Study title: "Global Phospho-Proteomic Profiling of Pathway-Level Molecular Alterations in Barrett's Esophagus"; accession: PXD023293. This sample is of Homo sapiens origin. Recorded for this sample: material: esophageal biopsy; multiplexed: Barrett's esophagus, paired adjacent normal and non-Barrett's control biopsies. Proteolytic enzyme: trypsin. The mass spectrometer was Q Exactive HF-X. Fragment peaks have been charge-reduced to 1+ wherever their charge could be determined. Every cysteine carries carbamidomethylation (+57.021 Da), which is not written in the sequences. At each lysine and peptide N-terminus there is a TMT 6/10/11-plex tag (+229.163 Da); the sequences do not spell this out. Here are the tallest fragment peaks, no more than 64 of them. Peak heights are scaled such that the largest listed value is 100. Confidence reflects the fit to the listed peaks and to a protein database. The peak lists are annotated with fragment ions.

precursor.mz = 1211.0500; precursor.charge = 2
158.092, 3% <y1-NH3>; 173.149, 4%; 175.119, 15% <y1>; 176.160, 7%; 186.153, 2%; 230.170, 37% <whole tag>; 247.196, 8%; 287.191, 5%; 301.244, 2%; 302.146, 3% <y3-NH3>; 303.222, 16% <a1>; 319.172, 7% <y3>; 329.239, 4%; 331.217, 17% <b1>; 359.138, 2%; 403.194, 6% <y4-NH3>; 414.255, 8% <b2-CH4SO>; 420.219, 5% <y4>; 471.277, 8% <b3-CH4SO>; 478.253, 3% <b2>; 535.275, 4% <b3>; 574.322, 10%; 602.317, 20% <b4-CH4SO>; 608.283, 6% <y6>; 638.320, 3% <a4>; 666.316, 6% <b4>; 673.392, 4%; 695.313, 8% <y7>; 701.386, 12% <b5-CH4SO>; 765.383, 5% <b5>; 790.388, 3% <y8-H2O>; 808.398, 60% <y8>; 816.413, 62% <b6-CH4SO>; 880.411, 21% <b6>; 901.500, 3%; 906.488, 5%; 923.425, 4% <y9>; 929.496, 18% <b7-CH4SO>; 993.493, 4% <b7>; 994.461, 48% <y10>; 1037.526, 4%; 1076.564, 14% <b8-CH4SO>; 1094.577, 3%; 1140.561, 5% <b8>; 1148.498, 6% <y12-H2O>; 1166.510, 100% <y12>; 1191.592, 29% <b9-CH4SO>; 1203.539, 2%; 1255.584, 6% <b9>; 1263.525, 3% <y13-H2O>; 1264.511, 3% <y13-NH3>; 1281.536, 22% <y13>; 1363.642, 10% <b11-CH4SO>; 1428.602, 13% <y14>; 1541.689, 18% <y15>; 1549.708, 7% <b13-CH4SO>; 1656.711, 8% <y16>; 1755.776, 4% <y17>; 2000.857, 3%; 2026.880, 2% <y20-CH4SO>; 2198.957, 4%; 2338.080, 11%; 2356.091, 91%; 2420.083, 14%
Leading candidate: TM[Oxidation]GMVDIFN[Deamidated]GDADLSGMTGSR, 98%
Mods: oxidation on M2 and deamidation on N9 | Share of listed intensity explained: 78% | From protein: Serpin B3 (SERPINB3, P29508) | Position in protein: 301-321 | Neutral mass: 2420.085 Da | Residues the ladder does not order: G10-D11, G16-M17, G19-S20